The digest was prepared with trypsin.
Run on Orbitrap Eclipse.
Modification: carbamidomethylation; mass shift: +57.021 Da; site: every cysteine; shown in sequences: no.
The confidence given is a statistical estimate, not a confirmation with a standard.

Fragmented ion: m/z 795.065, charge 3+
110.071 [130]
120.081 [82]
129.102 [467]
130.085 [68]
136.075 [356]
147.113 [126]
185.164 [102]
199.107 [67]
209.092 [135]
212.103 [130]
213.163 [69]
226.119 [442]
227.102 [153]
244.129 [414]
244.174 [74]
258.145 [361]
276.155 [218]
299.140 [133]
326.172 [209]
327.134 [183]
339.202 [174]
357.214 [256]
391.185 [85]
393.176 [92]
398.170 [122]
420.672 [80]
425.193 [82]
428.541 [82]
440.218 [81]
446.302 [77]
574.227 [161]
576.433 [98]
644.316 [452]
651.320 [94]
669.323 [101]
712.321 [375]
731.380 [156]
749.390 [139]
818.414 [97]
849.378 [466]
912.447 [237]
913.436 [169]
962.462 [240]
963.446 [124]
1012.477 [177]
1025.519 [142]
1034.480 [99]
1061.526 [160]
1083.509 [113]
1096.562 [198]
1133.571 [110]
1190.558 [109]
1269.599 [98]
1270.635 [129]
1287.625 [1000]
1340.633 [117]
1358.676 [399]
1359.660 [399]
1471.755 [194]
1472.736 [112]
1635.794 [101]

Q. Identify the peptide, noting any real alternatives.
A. DKIGTAYYIAPEVLHGTYDEK
Certainty: 99%

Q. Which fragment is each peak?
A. 110.071 immonium H, 129.102 y1-H2O, 130.085 y1-NH3, 136.075 immonium Y, 147.113 y1, 185.164 internal VL-CO, 199.107 b4-NH3 2+, 213.163 internal VL, 226.119 b2-H2O, 227.102 b2-NH3, 244.129 b2, 258.145 b5 2+, 276.155 y2, 299.140 internal YY-CO, 326.172 internal PEV, 327.134 internal YY, 339.202 b3-H2O, 357.214 b3, 391.185 y3, 393.176 internal GTAY, 398.170 internal AYY, 425.193 y7 2+, 440.218 internal YYI, 644.316 y11 2+, 712.321 y6, 731.380 b7-H2O, 749.390 b7, 849.378 y7, 912.447 b8, 962.462 y8, 1025.519 b9, 1061.526 y9, 1096.562 b10, 1190.558 y10, 1269.599 y11-H2O, 1287.625 y11, 1340.633 y12-H2O, 1358.676 y12, 1471.755 y13

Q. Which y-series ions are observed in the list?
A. y1, y2, y3, y6, y7, y8, y9, y10, y11, y12 and y13.

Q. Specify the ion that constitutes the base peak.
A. The peak at m/z 1287.625 comes from y11, that is, the last 11 residues (PEVLHGTYDEK), charge 1+.

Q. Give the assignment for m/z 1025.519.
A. The peak at m/z 1025.519 belongs to b9, i.e. the first 9 residues (DKIGTAYYI), charge 1+.

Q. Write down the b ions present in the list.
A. b2, b3, b5, b7, b8, b9 and b10.